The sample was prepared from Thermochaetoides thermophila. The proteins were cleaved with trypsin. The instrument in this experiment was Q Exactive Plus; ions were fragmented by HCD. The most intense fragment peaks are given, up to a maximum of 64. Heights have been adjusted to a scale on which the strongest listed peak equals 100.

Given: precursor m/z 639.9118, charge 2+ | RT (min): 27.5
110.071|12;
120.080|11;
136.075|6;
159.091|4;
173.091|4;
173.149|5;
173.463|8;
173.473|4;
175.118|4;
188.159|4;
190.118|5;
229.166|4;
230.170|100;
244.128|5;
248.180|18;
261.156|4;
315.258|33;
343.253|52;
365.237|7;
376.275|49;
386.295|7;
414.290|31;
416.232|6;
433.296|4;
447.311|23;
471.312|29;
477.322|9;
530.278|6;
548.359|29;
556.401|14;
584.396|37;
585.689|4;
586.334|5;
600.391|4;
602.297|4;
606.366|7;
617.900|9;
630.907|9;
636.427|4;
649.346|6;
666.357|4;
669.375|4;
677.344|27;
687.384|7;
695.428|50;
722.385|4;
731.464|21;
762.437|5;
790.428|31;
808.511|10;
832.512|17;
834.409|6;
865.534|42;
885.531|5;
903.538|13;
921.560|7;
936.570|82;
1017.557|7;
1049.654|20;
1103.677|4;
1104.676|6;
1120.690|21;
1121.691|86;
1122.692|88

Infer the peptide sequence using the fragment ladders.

Converting the precursor at m/z 639.9118 (2+) to neutral mass gives 1277.809 Da.

y-ion ladder, read starting at the C-terminus, from H2O plus a proton (19.018):
y1 376.275: +357.257 = K(+229.16)
y2 447.311: +71.036 = A
y3 548.359: +101.048 = T
y4 695.428: +147.069 = F
y5 808.511: +113.083 = L/I
y6 865.534: +57.023 = G
y7 936.570: +71.036 = A
Step from the final y ion to the whole peptide (MH+): 342.25 = L/I with the terminal +229.16

Reading from the N-terminal end, the b series starts at a proton (1.007):
b1 343.253: +342.246 = L/I with the terminal +229.16
b2 414.290: +71.037 = A
b3 471.312: +57.022 = G
b4 584.396: +113.084 = L/I
b5 731.464: +147.068 = F
b6 832.512: +101.048 = T
Delta mass, final b ion to full peptide (MH+ minus water): 428.29 = possibly A + K(+229.16)

The sequence assigned to this spectrum is [+229.1629]-IAGIFTAK[+229.1629], and its computed mass is 1277.811 Da. Note that the steps do not separate L from I.

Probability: 99%
Peak annotations: Imm-F (120.080); internal-TA (173.091); intact tag (230.170); a1 (315.258); b1 (343.253); y1 (376.275); a2 (386.295); b2 (414.290); y2 (447.311); b3 (471.312); y3 (548.359); a4 (556.401); b4 (584.396); parent-H2O^2 (630.907); y4 (695.428); b5 (731.464); y5 (808.511); b6 (832.512); y6 (865.534); b7-H2O (885.531); y7 (936.570)